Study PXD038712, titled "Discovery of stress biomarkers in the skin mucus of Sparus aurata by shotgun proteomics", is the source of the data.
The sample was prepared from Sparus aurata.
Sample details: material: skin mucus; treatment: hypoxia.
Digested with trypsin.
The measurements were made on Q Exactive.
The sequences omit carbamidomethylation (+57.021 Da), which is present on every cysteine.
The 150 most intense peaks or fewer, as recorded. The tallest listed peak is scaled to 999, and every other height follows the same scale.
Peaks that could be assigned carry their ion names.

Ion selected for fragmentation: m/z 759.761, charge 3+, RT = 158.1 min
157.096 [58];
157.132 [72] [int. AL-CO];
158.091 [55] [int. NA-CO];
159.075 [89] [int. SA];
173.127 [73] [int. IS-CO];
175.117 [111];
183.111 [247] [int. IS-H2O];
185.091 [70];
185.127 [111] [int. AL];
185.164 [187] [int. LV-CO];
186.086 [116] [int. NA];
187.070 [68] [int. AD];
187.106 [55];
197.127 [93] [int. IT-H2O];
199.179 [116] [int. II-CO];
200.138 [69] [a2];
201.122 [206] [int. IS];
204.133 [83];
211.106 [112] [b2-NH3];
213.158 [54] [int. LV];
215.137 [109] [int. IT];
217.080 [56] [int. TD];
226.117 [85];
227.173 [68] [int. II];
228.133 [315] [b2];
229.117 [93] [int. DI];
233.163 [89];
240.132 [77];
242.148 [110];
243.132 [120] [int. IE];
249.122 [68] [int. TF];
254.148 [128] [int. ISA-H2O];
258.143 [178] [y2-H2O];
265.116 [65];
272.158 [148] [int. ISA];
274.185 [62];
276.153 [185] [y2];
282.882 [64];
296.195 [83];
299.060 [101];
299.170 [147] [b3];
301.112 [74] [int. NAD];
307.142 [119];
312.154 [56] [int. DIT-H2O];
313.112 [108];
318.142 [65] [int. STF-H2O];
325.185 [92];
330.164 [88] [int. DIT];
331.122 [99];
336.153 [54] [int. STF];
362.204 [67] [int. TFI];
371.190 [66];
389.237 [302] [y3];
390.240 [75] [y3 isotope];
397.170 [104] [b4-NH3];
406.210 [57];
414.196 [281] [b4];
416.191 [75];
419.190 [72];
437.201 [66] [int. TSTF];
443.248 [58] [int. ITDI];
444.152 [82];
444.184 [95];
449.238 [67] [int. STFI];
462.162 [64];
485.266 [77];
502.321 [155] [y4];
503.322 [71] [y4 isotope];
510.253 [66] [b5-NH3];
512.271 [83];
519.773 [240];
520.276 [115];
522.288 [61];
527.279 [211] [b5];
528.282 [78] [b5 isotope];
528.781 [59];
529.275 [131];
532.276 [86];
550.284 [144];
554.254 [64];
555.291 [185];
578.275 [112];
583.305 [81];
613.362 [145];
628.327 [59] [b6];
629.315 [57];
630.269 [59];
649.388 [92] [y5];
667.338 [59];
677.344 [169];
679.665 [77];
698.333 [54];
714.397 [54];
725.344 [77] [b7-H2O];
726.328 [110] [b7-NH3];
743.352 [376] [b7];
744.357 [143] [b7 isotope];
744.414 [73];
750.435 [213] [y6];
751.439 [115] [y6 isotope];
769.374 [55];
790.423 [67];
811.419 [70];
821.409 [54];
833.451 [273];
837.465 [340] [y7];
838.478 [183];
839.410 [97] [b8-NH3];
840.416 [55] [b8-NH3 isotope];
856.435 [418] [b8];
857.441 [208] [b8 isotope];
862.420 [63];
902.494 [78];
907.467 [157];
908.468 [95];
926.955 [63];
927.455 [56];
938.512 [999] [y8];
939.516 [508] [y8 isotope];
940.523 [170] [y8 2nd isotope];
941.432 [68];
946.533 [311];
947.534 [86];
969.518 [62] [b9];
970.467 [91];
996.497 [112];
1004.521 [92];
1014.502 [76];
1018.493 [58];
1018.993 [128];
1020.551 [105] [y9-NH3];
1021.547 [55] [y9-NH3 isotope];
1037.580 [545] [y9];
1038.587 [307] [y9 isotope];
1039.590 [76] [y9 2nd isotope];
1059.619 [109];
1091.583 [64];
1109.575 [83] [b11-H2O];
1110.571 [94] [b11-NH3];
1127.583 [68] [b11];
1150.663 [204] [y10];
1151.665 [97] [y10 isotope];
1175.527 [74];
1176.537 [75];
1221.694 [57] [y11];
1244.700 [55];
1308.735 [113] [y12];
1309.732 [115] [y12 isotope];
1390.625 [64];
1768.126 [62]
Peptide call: LNADITDIISALVTSTFIIEK
Probability correct: 0.99
Other possibilities: none found
Calculated mass: 2276.2515 Da
Share of listed intensity explained: 62%
Backbone bonds with an ion: 18 of 20
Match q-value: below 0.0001
Source protein: Signal transducer and activator of transcription (LOC115571114, A0A671V3S9)
Order not shown by the fragments: L1-N2, E20-K21